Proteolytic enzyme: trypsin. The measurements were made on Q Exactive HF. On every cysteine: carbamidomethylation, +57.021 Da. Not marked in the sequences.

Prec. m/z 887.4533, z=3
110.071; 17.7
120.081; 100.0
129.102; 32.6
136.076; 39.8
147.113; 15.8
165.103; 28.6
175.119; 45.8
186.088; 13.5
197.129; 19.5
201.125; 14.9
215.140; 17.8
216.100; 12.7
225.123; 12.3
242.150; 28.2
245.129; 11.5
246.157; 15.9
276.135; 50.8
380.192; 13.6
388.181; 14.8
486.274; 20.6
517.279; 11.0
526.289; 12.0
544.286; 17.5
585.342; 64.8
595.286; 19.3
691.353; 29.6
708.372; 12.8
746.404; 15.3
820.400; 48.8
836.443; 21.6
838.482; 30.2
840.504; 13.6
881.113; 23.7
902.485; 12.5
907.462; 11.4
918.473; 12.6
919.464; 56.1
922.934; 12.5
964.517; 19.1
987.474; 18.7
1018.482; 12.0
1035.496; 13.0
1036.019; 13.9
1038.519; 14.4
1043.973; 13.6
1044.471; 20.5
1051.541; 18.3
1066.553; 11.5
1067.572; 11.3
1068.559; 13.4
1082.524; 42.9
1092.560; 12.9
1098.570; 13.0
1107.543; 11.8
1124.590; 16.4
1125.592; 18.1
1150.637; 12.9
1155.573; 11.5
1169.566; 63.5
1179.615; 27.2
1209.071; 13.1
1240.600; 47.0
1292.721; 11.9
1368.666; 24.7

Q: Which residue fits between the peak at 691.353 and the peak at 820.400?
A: The difference is 129.047, which corresponds to glutamate (E), residue mass 129.043.

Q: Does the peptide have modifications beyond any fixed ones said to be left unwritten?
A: Modifications to report: none.

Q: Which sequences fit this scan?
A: VPFLQPPGQSQLQASYVEFRPSQG
Conf.: 0.99

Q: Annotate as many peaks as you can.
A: [(120.08, "immonium F"), (585.34, "b5"), (1169.57, "y10"), (919.46, "y8"), (820.40, "y7"), (1240.60, "y11"), (1082.52, "y9"), (136.08, "immonium Y"), (691.35, "y6"), (242.15, "LQ internal"), (1179.62, "b11"), (1368.67, "y12"), (486.27, "PFLQ internal"), (197.13, "b2"), (595.29, "PPGQSQ internal"), (964.52, "b9"), (1051.54, "b10"), (544.29, "y5"), (388.18, "y4"), (1038.52, "y19++"), (380.19, "QPPG internal"), (186.09, "y2-H2O"), (216.10, "QS internal"), (1292.72, "b12"), (245.13, "PF internal")]

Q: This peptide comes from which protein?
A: Isoform 1 of Laminin subunit alpha-3 (LAMA3, Q16787-1), residues 35 to 58.

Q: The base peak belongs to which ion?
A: The peak at m/z 120.081 is assigned to immonium F, which represents the immonium ion of phenylalanine.

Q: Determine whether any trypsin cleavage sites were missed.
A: No missed sites.

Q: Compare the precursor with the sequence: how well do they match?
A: We calculate m/z 887.4538, so the error is -0.5 ppm.